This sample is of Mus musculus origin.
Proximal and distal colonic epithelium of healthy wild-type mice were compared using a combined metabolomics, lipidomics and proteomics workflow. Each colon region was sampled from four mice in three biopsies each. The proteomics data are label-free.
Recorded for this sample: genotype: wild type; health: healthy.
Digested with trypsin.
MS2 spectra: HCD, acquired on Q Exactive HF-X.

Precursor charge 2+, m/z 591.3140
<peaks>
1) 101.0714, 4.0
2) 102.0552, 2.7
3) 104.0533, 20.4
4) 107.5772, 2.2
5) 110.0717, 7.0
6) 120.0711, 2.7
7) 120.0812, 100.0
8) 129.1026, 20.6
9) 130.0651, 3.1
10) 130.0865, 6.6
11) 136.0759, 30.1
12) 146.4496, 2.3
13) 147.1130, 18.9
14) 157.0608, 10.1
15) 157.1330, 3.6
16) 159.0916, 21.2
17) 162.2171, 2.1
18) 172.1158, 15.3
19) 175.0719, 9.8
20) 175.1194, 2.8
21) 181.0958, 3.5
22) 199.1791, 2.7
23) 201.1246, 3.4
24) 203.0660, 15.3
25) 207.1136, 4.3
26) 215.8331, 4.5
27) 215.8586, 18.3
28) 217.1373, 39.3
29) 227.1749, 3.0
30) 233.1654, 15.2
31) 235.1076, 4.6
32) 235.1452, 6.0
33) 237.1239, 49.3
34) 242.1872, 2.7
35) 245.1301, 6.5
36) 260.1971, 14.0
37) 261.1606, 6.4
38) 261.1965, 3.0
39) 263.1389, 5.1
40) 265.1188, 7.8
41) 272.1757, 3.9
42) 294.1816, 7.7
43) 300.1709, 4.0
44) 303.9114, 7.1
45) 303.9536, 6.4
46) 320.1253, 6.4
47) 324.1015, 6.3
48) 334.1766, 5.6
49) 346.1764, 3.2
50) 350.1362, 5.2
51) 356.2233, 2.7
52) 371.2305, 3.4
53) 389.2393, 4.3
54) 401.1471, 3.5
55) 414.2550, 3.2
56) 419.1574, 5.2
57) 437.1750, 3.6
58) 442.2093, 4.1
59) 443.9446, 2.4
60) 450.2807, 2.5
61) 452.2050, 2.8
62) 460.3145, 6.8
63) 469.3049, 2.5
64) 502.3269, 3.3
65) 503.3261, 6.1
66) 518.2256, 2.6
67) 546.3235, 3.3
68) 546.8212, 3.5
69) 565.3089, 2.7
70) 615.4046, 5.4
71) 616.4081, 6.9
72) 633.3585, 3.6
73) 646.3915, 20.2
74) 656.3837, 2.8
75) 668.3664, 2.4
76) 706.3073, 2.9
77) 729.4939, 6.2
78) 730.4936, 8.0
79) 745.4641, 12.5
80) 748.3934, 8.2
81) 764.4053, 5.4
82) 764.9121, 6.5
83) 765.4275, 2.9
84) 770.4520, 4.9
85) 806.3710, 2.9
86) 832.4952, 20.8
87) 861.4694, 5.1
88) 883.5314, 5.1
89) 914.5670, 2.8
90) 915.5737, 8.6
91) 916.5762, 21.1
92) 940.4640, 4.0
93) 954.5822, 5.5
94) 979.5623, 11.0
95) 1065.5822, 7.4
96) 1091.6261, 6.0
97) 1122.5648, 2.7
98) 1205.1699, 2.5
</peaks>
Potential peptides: {"SDFSVWSILK": "99%"}
Calculated mass: 1180.6128 Da | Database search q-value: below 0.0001
Ion assignments: 120.0812 imm(F); 159.0916 imm(W); 832.4952 y(7); 129.1026 y(1)-H2O; 646.3915 y(5); 147.1130 y(1); 203.0660 b(2); 260.1971 y(2); 745.4641 y(6); 979.5623 y(8); 175.0719 a(2); 460.3145 y(4); 130.0865 y(1)-NH3; 334.1766 internal-FSV; 350.1362 b(3); 419.1574 b(4)-H2O; 242.1872 y(2)-H2O; 518.2256 b(5)-H2O
Probable co-eluting peptide: TYWIIIELK/2 at m/z 589.85, with 265.1188 b(2); 389.2393 y(3); 502.3269 y(4); 615.4046 y(5); 914.5670 y(7)